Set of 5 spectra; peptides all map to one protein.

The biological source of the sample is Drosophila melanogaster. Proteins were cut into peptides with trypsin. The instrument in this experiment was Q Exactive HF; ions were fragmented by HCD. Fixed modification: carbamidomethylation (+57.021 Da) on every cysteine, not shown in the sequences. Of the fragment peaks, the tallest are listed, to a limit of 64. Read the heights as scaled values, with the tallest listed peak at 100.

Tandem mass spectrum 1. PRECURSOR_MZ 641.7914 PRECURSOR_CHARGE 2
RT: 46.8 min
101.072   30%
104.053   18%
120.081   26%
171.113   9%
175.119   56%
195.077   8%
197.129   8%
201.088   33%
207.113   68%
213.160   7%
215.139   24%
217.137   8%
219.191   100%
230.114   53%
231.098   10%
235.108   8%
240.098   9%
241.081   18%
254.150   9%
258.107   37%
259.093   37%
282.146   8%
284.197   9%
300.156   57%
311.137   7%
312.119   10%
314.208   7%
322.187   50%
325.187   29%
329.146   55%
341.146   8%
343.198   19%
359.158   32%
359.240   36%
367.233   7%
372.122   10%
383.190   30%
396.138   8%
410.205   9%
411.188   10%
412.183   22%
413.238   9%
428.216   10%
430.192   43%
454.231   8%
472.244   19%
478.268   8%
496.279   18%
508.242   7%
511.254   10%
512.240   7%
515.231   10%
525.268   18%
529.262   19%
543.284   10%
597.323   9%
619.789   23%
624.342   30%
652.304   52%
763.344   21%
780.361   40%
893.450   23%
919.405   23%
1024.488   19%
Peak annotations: [(175.119, "y1 +R"), (322.187, "y2 +F"), (652.304, "y5 +SQD"), (780.361, "y6 +Q"), (893.450, "y7 +L"), (1024.488, "y8 +M"), (259.093, "b2 +EE"), (763.344, "y6-NH3"), (241.081, "b2-H2O"), (372.122, "b3-H2O"), (231.098, "a2"), (101.072, "imm Q"), (104.053, "imm M"), (120.081, "imm F")]
Best hit: EEMLQSQDFR
Estimated confidence: almost certain, 99%
Competing matches: none close

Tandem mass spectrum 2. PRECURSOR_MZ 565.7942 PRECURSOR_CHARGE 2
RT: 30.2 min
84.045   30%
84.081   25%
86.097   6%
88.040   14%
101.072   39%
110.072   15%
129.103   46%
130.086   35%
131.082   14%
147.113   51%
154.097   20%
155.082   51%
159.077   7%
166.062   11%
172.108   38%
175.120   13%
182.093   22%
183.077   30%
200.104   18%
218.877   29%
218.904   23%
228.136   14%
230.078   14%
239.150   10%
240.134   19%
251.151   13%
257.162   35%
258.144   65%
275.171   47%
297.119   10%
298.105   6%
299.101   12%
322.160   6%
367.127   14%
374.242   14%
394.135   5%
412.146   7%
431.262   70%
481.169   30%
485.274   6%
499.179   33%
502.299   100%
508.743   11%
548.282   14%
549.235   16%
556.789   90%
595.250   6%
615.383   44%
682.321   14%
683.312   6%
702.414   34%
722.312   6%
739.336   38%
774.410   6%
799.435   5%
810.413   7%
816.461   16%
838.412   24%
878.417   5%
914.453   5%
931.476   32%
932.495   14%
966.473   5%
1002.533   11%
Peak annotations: [(147.113, "y1 +K"), (275.171, "y2 +Q"), (374.242, "y3 +V"), (431.262, "y4 +G"), (502.299, "y5 +A"), (615.383, "y6 +L"), (702.414, "y7 +S"), (816.461, "y8 +N"), (931.476, "y9 +D"), (1002.533, "y10 +A"), (200.104, "b2 +QA"), (129.103, "y1-H2O"), (130.086, "y1-NH3"), (257.162, "y2-H2O"), (258.144, "y2-NH3"), (485.274, "y5-NH3"), (799.435, "y8-NH3"), (914.453, "y9-NH3"), (182.093, "b2-H2O"), (183.077, "b2-NH3"), (297.119, "b3-H2O"), (298.105, "b3-NH3"), (412.146, "b4-NH3"), (499.179, "b5-NH3"), (682.321, "b7-H2O"), (739.336, "b8-H2O"), (838.412, "b9-H2O"), (966.473, "b10-H2O"), (101.072, "a1"), (172.108, "a2"), (556.789, "parent-H2O(2+)"), (228.136, "internal VQ"), (230.078, "internal DN"), (84.045, "imm Q-NH3"), (84.081, "imm K-NH3"), (86.097, "imm L/I"), (88.040, "imm D")]
Best hit: QADNSLAGVQK
Estimated confidence: almost certain, 99%
Competing matches: none close

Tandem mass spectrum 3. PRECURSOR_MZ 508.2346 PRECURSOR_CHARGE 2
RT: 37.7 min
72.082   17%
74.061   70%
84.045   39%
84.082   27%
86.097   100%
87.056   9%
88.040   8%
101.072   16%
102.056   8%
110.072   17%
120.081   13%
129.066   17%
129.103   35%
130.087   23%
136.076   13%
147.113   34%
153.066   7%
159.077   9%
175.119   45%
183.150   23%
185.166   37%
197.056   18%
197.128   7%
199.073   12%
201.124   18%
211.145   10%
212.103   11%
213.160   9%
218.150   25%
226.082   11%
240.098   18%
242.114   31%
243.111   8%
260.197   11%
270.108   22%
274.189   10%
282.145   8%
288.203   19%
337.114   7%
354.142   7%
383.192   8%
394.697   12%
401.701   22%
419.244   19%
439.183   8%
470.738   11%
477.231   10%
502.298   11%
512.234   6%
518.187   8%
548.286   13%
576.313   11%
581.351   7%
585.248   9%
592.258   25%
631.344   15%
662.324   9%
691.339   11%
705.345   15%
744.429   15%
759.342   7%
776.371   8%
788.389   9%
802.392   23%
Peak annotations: [(175.119, "y1 +R"), (288.203, "y2 +L"), (419.244, "y3 +M"), (548.286, "y4 +E"), (662.324, "y5 +N"), (776.371, "y6 +N"), (240.098, "b2 +(pyro)-QQ"), (354.142, "b3 +N"), (759.342, "y6-NH3"), (337.114, "b3-NH3"), (84.045, "a1"), (212.103, "a2"), (86.097, "imm L/I"), (87.056, "imm N"), (101.072, "imm Q"), (102.056, "imm E")]
Best hit: (pyro)-QQNNEMLR
Estimated confidence: almost certain, 99%
Competing matches: none close

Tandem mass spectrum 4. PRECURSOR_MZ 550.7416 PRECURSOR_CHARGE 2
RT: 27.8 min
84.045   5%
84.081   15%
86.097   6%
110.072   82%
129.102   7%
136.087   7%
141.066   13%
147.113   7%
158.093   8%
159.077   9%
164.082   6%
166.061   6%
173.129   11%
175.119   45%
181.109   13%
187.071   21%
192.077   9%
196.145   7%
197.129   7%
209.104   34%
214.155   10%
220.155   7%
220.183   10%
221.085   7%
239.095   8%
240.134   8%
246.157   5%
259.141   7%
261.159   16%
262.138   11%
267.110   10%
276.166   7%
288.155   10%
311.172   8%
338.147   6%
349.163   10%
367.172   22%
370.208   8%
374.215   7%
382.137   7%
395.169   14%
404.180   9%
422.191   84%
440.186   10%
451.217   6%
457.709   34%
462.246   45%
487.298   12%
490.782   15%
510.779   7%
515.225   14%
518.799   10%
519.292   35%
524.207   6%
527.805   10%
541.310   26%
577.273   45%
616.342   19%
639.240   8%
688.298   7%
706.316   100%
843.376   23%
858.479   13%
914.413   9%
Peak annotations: [(175.119, "y1 +R"), (276.166, "y2 +T"), (462.246, "y3 +W"), (577.273, "y4 +D"), (706.316, "y5 +E"), (843.376, "y6 +H"), (422.191, "y6(2+)"), (914.413, "y7 +A"), (457.709, "y7(2+)"), (515.225, "y8(2+) +D"), (187.071, "b2 +AD"), (395.169, "b4 +AH"), (524.207, "b5 +E"), (639.240, "b6 +D"), (158.093, "y1-NH3"), (259.141, "y2-NH3"), (159.077, "a2"), (367.172, "a4"), (181.109, "internal AH-CO"), (209.104, "internal AH"), (267.110, "internal HE"), (338.147, "internal AHE"), (382.137, "internal HED"), (84.045, "imm E-H2O"), (110.072, "imm H")]
Best hit: ADAHEDWTR
Estimated confidence: almost certain, 99%
Competing matches: none close

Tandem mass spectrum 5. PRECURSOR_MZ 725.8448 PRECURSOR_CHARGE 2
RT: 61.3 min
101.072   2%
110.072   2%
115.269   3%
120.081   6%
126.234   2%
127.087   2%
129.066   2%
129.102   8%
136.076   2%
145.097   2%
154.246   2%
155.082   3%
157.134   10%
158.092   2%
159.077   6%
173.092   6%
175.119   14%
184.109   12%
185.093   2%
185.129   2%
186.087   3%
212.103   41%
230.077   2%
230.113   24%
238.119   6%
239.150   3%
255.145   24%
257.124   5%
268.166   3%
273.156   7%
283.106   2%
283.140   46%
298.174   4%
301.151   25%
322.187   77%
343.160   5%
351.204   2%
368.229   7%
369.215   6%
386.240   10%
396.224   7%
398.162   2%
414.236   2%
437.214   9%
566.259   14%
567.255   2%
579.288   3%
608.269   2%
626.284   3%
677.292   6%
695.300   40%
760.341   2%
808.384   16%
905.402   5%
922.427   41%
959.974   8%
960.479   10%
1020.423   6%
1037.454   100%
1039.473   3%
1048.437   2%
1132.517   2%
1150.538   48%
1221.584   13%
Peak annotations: [(175.119, "y1 +R"), (322.187, "y2 +F"), (437.214, "y3 +D"), (566.259, "y4 +E"), (695.300, "y5 +E"), (808.384, "y6 +I"), (922.427, "y7 +N"), (1037.454, "y8 +D"), (1150.538, "y9 +I"), (1221.584, "y10 +A"), (129.066, "b2 +AG"), (230.113, "b3 +T"), (301.151, "b4 +A"), (414.236, "b5 +I"), (158.092, "y1-NH3"), (677.292, "y5-H2O"), (905.402, "y7-NH3"), (1020.423, "y8-NH3"), (1132.517, "y9-H2O"), (567.255, "y9-NH3(2+)"), (212.103, "b3-H2O"), (283.140, "b4-H2O"), (396.224, "b5-H2O"), (626.284, "b7-NH3"), (101.072, "a2"), (273.156, "a4"), (386.240, "a5"), (145.097, "internal TA-CO"), (155.082, "internal TA-H2O"), (157.134, "internal AI-CO"), (159.077, "internal GT"), (173.092, "internal TA"), (185.129, "internal AI"), (230.077, "internal DN"), (343.160, "internal IDN"), (120.081, "imm F")]
Best hit: AGTAIDNIEEDFR
Estimated confidence: almost certain, 99%
Competing matches: none close

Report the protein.
Alpha-actinin, sarcomeric (Actn, P18091).

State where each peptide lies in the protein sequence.
AGTAIDNIEEDFR (51-63), QADNSLAGVQK (333-343), ADAHEDWTR (435-443), EEMLQSQDFR (446-455), QQNNEMLR (657-664).

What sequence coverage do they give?
Residues covered: 51; residues in the protein: 924; coverage: 6%.